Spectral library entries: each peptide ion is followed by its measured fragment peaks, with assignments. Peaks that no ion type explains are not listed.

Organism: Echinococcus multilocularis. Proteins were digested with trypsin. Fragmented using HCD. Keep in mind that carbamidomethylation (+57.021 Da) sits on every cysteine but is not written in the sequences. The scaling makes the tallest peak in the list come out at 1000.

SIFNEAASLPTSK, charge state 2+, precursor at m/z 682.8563
102.055,36 (immonium E)
120.081,956 (immonium F)
129.102,231 (y1-18)
130.086,63 (y1-17)
147.113,122 (y1)
171.112,50 (int(PT-28))
173.128,1000 (a2)
199.108,85 (int(PT))
201.123,386 (b2)
216.134,62 (y2-18)
226.082,49 (int(NE-18))
234.123,43 (int(FN-28))
234.145,153 (y2)
244.092,107 (int(NE))
262.119,247 (int(FN))
315.130,70 (int(NEA))
335.192,55 (y3)
348.193,48 (b3)
391.161,120 (int(FNE))
414.233,160 (y4-18)
432.245,946 (y4)
545.332,100 (y5)
574.255,36 (b5-17)
591.281,34 (b5)
632.362,225 (y6)
703.397,290 (y7)
774.436,306 (y8)
885.466,39 (y9-18)
903.474,146 (y9)
1017.521,114 (y10)
1164.590,90 (y11)
Estimated confidence: very high, 99%

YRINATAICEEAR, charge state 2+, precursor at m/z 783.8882
112.087,110 (immonium R-17)
133.043,81 (immonium C(cam))
136.076,410 (immonium Y)
157.108,46 (y1-18)
158.093,220 (y1-17)
175.119,617 (y1)
229.131,132 (y2-17)
246.156,1000 (y2)
290.080,91 (int(CE))
303.145,718 (b2-17)
320.171,279 (b2)
375.198,242 (y3)
416.228,71 (b3-17)
419.122,74 (int(CEE))
433.255,52 (b3)
504.241,57 (y4)
647.246,57 (y5-17)
664.276,155 (y5)
693.841,134 (y12-17(2+))
702.360,88 (y12(2+))
719.384,68 (b6)
774.880,209 (precursor-18(2+))
775.378,294 (precursor-17(2+))
777.362,151 (y6)
790.420,225 (b7)
848.391,169 (y7)
875.504,87 (a8)
903.507,259 (b8)
949.440,275 (y8)
1020.479,242 (y9)
1063.532,97 (b9)
1134.517,324 (y10)
1164.582,102 (a10)
1192.576,233 (b10)
1247.604,463 (y11)
1293.622,193 (a11)
1321.620,503 (b11)
Estimated confidence: very high, 99%